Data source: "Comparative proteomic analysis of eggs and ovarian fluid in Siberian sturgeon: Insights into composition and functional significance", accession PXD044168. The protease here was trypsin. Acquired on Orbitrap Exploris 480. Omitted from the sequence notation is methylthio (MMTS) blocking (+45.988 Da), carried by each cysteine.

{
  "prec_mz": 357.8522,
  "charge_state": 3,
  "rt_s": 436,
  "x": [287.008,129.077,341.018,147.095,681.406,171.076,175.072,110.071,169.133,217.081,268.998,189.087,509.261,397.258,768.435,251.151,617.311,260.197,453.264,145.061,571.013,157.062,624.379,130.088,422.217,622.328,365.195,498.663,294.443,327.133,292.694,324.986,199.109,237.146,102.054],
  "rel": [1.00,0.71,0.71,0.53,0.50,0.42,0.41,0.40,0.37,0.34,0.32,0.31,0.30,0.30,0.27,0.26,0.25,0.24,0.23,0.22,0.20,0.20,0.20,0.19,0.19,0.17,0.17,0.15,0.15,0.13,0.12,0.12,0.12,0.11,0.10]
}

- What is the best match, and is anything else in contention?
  {"TDSSGNIHIK": 0.99}

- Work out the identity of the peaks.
  - y(2) +IK, 260.20
- y(3) +H, 397.26
- y(5) +NI, 624.38
- y(6) +G, 681.41
- y(7) +S, 768.44
- b(2) +TD, 217.08
- y(1)-NH3, 130.09
- a(2), 189.09
- internal-NIH, 365.20
- internal-GNIH, 422.22
- immonium H, 110.07